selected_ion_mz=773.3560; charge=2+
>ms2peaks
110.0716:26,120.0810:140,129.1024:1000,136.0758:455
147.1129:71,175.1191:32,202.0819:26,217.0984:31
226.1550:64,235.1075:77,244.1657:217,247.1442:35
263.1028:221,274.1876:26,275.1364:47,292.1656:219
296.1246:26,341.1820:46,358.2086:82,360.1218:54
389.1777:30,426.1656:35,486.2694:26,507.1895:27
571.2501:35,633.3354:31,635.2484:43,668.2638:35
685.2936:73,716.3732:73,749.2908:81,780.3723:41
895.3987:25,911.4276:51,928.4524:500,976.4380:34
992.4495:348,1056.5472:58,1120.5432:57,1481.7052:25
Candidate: FDYKPDM[Oxidation]FQNPK [99%]
Modifications: oxidation on M7
Elemental formula: C71H100N16O21S
Calculated mass: 1544.6970 Da
Precursor mass error: +0.3 ppm
Explained intensity: 88%
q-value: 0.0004
Order taken from the database: F1-D2
Assigned peaks: 120.0810 imm(F); 129.1024 y1-H2O+; 136.0758 imm(Y); 147.1129 y1+; 226.1550 y2-H2O+; 235.1075 a2+; 244.1657 y2+; 263.1028 b2+; 292.1656 int YK; 341.1820 y3-NH3+; 358.2086 y3+; 360.1218 int PDM[Oxidation]; 426.1656 b3+; 486.2694 y4+; 507.1895 int PDM[Oxidation]F; 633.3354 y5+; 635.2484 int PDM[Oxidation]FQ; 716.3732 y6-CH4SO+; 749.2908 int PDM[Oxidation]FQN; 780.3723 y6+; 895.3987 y7+; 928.4524 y8-CH4SO+; 992.4495 y8+; 1056.5472 y9-CH4SO+; 1120.5432 y9+

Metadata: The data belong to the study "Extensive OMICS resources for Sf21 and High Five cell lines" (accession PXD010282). The study's record names Spodoptera frugiperda and Trichoplusia ni. Sample conditions: strain: Sf21; material: cells; extract: tryptic peptides, high pH reversed-phase prefractionated; method: MaxQuant Andromeda peak list, HCD FTMS. Enzymatic digestion was performed using trypsin. Peaks come from MaxQuant's processed lists, in which most multiply charged fragments are given as 1+.